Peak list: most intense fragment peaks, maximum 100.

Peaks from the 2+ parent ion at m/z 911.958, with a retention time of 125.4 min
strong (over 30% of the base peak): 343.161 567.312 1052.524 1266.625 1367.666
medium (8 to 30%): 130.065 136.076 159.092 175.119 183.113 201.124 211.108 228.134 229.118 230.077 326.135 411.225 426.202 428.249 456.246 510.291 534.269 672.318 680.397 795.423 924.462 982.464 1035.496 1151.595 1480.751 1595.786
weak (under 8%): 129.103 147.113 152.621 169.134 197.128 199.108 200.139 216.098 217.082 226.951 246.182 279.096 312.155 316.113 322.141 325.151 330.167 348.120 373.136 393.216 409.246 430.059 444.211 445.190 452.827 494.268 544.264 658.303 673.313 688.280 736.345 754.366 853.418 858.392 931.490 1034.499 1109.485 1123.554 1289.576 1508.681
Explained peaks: 147.113 [y1] | 246.182 [y2] | 409.246 [y3] | 510.291 [y4] | 567.312 [y5] | 680.397 [y6] | 795.423 [y7] | 924.462 [y8] | 1052.524 [y9] | 1151.595 [y10] | 1266.625 [y11] | 1367.666 [y12] | 1480.751 [y13] | 1595.786 [y14] | 228.134 [b2] | 343.161 [b3] | 456.246 [b4] | 672.318 [b6] | 129.103 [y1-H2O] | 1035.496 [y9-NH3] | 211.108 [b2-NH3] | 325.151 [b3-H2O] | 326.135 [b3-NH3] | 754.366 [b7-NH3] | 200.139 [a2] | 428.249 [a4] | 201.124 [int. DL-CO] | 217.082 [int. TD] | 229.118 [int. DL] | 230.077 [int. ND] | 312.155 [int. DLT-H2O] | 322.141 [int. GTY] | 330.167 [int. DLT] | 373.136 [int. QED] | 444.211 [int. NDLT] | 445.190 [int. DLTD] | 136.076 [immonium Y]
Candidate: LNDLTDVQEDIGTYVK (confident)
Mods: none | Chemical formula: C79H127N19O30 | Matched intensity: 75% | Bond coverage: 14 of 15 | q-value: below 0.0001

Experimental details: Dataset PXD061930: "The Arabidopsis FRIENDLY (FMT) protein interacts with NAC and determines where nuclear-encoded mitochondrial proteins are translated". Organism: Arabidopsis thaliana. The sample: material: seedlings; time: 8 days growth, 6 h biotin labelling; medium: liquid medium; extract: streptavidin-purified biotinylated proteins, on-bead trypsin digest. The protein sample was treated with trypsin for digestion. The experiment used Q Exactive Plus as its mass spectrometer.